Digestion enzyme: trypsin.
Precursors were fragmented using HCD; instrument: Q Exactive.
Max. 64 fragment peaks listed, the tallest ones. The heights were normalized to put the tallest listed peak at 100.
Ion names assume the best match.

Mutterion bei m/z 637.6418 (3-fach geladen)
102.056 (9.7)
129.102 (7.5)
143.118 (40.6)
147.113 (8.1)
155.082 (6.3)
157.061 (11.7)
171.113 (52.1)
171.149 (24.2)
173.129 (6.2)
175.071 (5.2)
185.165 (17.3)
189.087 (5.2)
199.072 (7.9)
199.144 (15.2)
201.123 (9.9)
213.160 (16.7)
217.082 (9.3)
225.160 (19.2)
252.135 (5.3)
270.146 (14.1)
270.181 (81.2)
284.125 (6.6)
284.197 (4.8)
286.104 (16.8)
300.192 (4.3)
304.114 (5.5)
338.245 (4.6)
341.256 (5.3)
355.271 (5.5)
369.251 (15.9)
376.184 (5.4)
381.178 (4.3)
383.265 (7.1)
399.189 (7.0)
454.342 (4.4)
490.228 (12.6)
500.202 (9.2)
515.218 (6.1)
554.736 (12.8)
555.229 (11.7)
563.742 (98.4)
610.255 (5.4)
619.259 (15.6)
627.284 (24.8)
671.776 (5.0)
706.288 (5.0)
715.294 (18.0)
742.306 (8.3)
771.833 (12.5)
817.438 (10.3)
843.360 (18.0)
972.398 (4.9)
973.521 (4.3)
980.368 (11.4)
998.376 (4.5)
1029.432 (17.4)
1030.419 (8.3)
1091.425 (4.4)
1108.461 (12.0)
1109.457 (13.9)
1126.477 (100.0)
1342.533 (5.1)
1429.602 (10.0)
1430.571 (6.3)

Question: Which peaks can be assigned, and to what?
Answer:
* 147.113 = y1 +K
* 376.184 = y3 +ND
* 490.228 = y4 +N
* 627.284 = y5 +H
* 742.306 = y6 +D
* 843.360 = y7 +T
* 972.398 = y8 +E
* 1029.432 = y9 +G
* 515.218 = y9++
* 1126.477 = y10 +P
* 563.742 = y10++
* 1342.533 = y12 +SE
* 671.776 = y12++
* 1429.602 = y13 +S
* 715.294 = y13++
* 771.833 = y14++ +L
* 171.113 = b2 +GL
* 270.181 = b3 +V
* 369.251 = b4 +V
* 129.102 = y1-H2O
* 610.255 = y5-NH3
* 1108.461 = y10-H2O
* 1109.457 = y10-NH3
* 554.736 = y10-H2O++
* 555.229 = y10-NH3++
* 619.259 = y11-H2O++
* 706.288 = y13-H2O++
* 143.118 = a2
* 341.256 = a4
* 155.082 = internal PG
* 157.061 = internal SS-H2O
* 171.149 = internal VV-CO
* 173.129 = internal LS-CO
* 175.071 = internal SS
* 185.165 = internal LV-CO
* 189.087 = internal SE-CO
* 199.072 = internal SE-H2O
* 199.144 = internal VV
* 201.123 = internal LS
* 213.160 = internal LV
* 217.082 = internal SE
* 284.125 = internal EPG
* 286.104 = internal SSE-H2O
* 300.192 = internal VLS
* 304.114 = internal SSE
* 500.202 = internal PGETD
* 102.056 = E immonium

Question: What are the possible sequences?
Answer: GLVVLSSEPGETDHNNDK
Certainty: 99%

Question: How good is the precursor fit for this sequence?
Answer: We calculate m/z 637.6412, so the error is +1.0 ppm.

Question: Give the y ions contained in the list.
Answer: y1, y3, y4, y5, y6, y7, y8, y9, y10, y12, y13 and y14.

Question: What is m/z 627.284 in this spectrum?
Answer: The identity of the m/z 627.284 peak is y5: the last 5 residues (HNNDK), charge 1+.

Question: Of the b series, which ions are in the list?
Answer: b2, b3 and b4.